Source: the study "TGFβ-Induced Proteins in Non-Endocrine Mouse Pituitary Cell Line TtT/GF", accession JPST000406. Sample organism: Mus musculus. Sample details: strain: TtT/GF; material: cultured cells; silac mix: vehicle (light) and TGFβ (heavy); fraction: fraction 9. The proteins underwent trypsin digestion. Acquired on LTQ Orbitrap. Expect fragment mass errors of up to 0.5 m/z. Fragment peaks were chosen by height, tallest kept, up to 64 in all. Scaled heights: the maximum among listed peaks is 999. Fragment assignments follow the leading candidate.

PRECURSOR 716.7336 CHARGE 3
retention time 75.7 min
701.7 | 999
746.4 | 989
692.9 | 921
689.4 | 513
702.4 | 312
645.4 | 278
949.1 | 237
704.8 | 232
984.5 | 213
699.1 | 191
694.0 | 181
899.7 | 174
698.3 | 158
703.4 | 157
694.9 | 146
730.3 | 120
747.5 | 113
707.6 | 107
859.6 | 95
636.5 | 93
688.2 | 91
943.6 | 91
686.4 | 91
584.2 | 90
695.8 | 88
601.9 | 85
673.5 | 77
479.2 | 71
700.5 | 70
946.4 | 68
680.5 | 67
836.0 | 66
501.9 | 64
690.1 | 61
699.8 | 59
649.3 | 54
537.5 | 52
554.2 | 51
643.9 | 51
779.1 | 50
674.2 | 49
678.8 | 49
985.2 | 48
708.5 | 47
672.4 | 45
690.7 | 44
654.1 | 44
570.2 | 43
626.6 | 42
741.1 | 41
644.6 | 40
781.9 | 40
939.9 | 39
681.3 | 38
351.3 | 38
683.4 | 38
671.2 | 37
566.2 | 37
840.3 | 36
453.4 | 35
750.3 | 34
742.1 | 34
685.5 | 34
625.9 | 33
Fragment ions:
y3 351.3
y4 479.2
y6 689.4
y8 859.6
y9 946.4
y13²⁺ 673.5
y15²⁺ 750.3
b6 649.3
b10²⁺ 501.9
b12²⁺ 601.9
b13²⁺ 645.4
b15²⁺ 730.3
b18²⁺ 899.7
b19²⁺ 949.1
b13-H2O²⁺ 636.5
b14-H2O²⁺ or y14-H2O²⁺ 692.9
y14²⁺ or b14²⁺ 701.7
y7 or b7 746.4
b20²⁺ or b10-H2O 984.5
Best match: GIHVEIPGAQAESLGPLQVAR[+6.0201] (99%)
Mods: a heavy SILAC label on R21
Mass error: -0.2 ppm
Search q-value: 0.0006
Residues the ladder does not order: G1-I6, P7-G8, A9-Q10, A11-E12, L14-G15, P16-L17, A20-R21